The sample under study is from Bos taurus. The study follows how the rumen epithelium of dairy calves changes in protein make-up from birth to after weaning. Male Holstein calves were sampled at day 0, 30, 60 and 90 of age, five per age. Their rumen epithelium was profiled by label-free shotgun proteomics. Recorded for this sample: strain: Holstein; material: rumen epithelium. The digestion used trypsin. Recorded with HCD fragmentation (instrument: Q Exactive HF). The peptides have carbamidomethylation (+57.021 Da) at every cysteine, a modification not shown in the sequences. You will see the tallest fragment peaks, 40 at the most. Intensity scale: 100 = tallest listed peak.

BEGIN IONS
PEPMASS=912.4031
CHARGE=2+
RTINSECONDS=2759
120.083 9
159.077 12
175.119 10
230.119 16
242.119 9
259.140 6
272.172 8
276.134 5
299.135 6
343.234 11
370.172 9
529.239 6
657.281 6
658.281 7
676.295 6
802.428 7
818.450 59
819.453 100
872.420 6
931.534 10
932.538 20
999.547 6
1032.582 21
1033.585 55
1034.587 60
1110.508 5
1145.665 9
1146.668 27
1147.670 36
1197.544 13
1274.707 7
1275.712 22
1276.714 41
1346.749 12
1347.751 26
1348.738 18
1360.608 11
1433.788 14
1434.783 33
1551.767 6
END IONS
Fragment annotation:
mz,ion
343.234,y3+ +PVK
1110.508,y9+
1197.544,y10+ +S
1360.608,y11+ +Y
120.083,immonium F
Putative peptide: MGFQYSCIDDYTPVK, probability 90%
Modified residues: only the fixed ones | Chemical formula: C81H118N18O26S2 | Monoisotopic mass: 1822.7906 Da | Error: +0.6 ppm | Intensity explained: 7% | Protein's organism: Bos taurus | Neutral mass: 1822.792 Da